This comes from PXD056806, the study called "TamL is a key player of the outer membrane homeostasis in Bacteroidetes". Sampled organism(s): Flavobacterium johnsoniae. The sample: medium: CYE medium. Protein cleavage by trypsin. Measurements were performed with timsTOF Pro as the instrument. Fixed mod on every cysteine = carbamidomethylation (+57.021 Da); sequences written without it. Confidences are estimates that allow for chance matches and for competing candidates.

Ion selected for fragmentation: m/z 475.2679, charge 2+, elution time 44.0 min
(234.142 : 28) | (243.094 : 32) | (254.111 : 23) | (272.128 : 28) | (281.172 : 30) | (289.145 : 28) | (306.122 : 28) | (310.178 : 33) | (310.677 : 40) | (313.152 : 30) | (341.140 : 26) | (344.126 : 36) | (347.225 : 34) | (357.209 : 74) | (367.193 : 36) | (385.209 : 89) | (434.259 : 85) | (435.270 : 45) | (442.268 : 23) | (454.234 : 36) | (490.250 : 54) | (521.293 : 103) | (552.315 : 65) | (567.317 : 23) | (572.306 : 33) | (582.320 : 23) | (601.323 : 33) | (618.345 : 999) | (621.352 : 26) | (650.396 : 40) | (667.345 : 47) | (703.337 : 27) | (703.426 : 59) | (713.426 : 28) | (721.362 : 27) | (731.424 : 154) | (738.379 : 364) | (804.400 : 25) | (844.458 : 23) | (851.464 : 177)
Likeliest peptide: AFIPSSISK 0.90
Mods: none
Chemical formula: C44H72N10O13
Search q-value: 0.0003
Protein: Iron complex outermembrane recepter protein (SAMN05444388_103414, A0A1M5LCE9)
Position in protein: 249-257
Ions assigned: y2 +SK at 234.142; y3 +I at 347.225; y4 +S at 434.259; y5 +S at 521.293; y6 +P at 618.345; y7 +I at 731.424; y6-17 at 601.323; y7-18 at 713.426; y7-18(2+) at 357.209; internal IPSS at 385.209